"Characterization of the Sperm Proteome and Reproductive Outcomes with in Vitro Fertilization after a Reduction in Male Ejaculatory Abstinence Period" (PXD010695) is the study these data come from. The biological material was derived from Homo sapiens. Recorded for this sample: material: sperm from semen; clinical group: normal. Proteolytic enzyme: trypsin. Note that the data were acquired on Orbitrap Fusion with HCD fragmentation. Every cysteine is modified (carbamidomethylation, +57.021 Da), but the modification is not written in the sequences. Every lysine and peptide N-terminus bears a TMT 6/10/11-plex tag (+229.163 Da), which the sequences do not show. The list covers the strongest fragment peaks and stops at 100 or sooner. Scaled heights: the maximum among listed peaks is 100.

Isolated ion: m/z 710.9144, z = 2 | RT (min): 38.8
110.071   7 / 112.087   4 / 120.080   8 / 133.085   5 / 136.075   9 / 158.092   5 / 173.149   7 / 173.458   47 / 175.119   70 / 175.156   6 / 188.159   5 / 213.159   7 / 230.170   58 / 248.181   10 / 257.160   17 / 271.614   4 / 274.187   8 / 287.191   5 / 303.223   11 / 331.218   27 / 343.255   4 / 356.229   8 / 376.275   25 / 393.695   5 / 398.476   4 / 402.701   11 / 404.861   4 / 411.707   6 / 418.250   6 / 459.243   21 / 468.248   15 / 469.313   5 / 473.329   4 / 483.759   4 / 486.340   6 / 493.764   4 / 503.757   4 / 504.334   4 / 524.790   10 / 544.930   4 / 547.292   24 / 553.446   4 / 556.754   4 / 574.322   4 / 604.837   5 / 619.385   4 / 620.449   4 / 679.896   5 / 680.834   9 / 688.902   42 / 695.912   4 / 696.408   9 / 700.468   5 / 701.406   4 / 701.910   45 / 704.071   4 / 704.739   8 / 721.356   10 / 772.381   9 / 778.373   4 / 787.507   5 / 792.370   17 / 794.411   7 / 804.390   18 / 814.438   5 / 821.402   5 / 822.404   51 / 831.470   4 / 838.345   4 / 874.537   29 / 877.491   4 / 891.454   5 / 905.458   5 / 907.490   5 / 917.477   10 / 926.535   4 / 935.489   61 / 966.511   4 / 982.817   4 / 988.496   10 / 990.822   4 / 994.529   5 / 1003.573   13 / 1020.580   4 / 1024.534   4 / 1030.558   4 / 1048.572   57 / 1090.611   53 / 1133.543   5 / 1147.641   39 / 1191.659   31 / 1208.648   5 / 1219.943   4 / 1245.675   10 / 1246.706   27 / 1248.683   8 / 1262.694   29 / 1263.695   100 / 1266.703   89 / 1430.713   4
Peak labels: 175.119 is y1 +R, 274.187 is y2 +V, 486.340 is y4 +LV, 700.468 is y6 +TI, 787.507 is y7 +S, 874.537 is y8 +S, 1003.573 is y9 +E, 1090.611 is y10 +S, 331.218 is b1 +T, 418.250 is b2 +S, 547.292 is b3 +E, 721.356 is b5 +SS, 822.404 is b6 +T, 935.489 is b7 +I, 1048.572 is b8 +L, 1147.641 is b9 +V, 1246.706 is b10 +V, 158.092 is y1-NH3, 257.160 is y2-NH3, 356.229 is y3-NH3, 469.313 is y4-NH3, 804.390 is b6-H2O, 917.477 is b7-H2O, 1030.558 is b8-H2O, 303.223 is a1, 794.411 is a6, 907.490 is a7, 1020.580 is a8, 701.910 is precursor-H2O 2+, 213.159 is internal LV, 112.087 is R-NH3 immonium, 230.170 is tag ion
Candidate peptides:
- TSESSTILVVR	0.99
Chemical formula: C58[13C]4H110N15[15N]O21; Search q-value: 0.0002; Observed mass: 1419.814 Da